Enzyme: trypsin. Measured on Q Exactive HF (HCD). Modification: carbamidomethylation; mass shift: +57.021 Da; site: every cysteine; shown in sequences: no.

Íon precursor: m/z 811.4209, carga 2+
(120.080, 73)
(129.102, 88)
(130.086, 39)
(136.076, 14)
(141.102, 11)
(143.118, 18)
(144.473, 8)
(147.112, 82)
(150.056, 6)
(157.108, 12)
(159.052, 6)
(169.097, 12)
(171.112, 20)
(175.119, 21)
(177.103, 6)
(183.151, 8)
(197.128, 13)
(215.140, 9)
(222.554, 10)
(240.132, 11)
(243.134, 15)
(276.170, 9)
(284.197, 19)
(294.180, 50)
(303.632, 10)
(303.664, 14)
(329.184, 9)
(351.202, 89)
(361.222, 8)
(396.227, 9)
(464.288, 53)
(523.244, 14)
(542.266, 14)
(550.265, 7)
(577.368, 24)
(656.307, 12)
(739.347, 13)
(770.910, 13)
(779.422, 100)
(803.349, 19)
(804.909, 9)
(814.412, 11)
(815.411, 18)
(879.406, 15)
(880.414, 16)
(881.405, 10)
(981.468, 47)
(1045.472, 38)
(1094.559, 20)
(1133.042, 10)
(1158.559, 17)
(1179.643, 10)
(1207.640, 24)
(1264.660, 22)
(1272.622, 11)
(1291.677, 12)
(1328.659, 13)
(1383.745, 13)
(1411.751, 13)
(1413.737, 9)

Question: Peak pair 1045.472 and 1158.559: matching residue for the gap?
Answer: The residue matching the gap of 113.087 is leucine or isoleucine (L/I), residue mass 113.084.

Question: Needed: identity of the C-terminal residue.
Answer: Lysine, i.e. K.

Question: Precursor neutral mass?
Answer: The neutral mass is 1620.827 Da, from (m/z − 1.00728) × 2.

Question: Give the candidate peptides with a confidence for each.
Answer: RNAAENM(ox)LEILGFK
Chance of being right: 0.99

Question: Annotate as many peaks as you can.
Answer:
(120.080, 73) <imm F>
(129.102, 88) <y1-18>
(130.086, 39) <y1-17>
(136.076, 14) <unknown>
(141.102, 11) <unknown>
(143.118, 18) <LG-28 internal>
(144.473, 8) <unknown>
(147.112, 82) <y1>
(150.056, 6) <unknown>
(157.108, 12) <unknown>
(159.052, 6) <unknown>
(169.097, 12) <unknown>
(171.112, 20) <LG internal>
(175.119, 21) <unknown>
(177.103, 6) <unknown>
(183.151, 8) <unknown>
(197.128, 13) <unknown>
(215.140, 9) <LE-28 internal>
(222.554, 10) <unknown>
(240.132, 11) <unknown>
(243.134, 15) <LE internal>
(276.170, 9) <y2-18>
(284.197, 19) <ILG internal>
(294.180, 50) <y2>
(303.632, 10) <unknown>
(303.664, 14) <unknown>
(329.184, 9) <unknown>
(351.202, 89) <y3>
(361.222, 8) <unknown>
(396.227, 9) <unknown>
(464.288, 53) <y4>
(523.244, 14) <b9^2+>
(542.266, 14) <b5>
(550.265, 7) <unknown>
(577.368, 24) <y5>
(656.307, 12) <b6>
(739.347, 13) <b7-64>
(770.910, 13) <unknown>
(779.422, 100) <parent-64^2+>
(803.349, 19) <b7>
(804.909, 9) <unknown>
(814.412, 11) <unknown>
(815.411, 18) <unknown>
(879.406, 15) <unknown>
(880.414, 16) <unknown>
(881.405, 10) <unknown>
(981.468, 47) <b9-64>
(1045.472, 38) <b9>
(1094.559, 20) <b10-64>
(1133.042, 10) <unknown>
(1158.559, 17) <b10>
(1179.643, 10) <unknown>
(1207.640, 24) <b11-64>
(1264.660, 22) <b12-64>
(1272.622, 11) <unknown>
(1291.677, 12) <unknown>
(1328.659, 13) <b12>
(1383.745, 13) <unknown>
(1411.751, 13) <unknown>
(1413.737, 9) <unknown>